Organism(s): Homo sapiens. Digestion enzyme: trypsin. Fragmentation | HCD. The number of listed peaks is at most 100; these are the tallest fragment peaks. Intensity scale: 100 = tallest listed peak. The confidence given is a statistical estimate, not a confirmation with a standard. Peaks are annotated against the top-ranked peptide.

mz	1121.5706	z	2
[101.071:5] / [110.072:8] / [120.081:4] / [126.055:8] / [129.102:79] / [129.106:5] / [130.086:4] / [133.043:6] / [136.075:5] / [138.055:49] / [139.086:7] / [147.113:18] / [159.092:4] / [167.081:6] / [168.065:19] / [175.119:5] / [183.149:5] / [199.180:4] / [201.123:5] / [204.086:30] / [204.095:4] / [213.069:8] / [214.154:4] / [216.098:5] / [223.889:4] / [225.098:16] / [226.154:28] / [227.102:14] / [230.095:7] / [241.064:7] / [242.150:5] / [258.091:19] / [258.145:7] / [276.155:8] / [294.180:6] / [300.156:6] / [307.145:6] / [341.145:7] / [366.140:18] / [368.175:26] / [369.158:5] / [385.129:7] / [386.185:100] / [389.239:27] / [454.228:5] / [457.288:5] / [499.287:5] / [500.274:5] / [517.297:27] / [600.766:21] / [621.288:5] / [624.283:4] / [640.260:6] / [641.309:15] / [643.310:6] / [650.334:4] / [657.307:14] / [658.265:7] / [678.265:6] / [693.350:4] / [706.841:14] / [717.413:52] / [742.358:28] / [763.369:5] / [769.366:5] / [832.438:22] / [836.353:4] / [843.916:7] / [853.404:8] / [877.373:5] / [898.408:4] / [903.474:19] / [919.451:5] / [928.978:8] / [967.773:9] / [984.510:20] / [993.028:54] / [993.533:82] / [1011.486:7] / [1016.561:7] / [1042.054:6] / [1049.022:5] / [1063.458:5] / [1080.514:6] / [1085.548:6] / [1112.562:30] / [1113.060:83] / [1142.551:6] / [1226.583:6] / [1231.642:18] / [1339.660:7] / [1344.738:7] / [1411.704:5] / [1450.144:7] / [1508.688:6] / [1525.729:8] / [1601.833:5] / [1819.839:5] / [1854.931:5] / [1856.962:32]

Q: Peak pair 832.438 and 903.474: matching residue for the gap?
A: Gap: 71.036 | Match: alanine (A) | Residue mass: 71.037

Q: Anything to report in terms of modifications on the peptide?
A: Yes: carbamidomethylation on C1.

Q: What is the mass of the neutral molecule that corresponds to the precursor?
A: 2241.127 Da = 2 × (m/z − 1.00728).

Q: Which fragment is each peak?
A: Imm-Q at 101.071 | y1-H2O at 129.102 | y1-NH3 at 130.086 | a1 at 133.043 | y1 at 147.113 | internal SL at 201.123 | internal LQ-CO at 214.154 | internal TN at 216.098 | internal PK at 226.154 | a2 at 230.095 | internal LQ at 242.150 | b2 at 258.091 | y2-H2O at 258.145 | y2 at 276.155 | internal LAD at 300.156 | b3-H2O at 368.175 | b3-NH3 at 369.158 | b3 at 386.185 | y3 at 389.239 | y4-H2O at 499.287 | y4-NH3 at 500.274 | y4 at 517.297 | b6-NH3 at 624.283 | b6 at 641.309 | y6 at 717.413 | b14++ at 763.369 | b7 at 769.366 | y7 at 832.438 | b8 at 898.408 | y8 at 903.474 | y17++ at 928.978 | y18-NH3++ at 984.510 | y18++ at 993.028 | y18++ M+1 at 993.533 | b9 at 1011.486 | y9 at 1016.561 | precursor-NH3++ at 1113.060 | b11 at 1226.583 | y11 at 1231.642 | b12 at 1339.660 | y12 at 1344.738 | b14-NH3 at 1508.688 | b14 at 1525.729 | y14 at 1601.833 | y17 at 1856.962

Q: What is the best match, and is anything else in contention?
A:
  C(+57.02)PKPSAQEITNLADSLQLEK, probability 99%

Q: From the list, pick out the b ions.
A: b2, b3, b6, b7, b8, b9, b11, b12 and b14.

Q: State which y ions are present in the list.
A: y1, y2, y3, y4, y6, y7, y8, y9, y11, y12, y14, y17 and y18.

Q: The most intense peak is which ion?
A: The signal at m/z 386.185 corresponds to b3, namely the first 3 residues (CPK), charge 1+.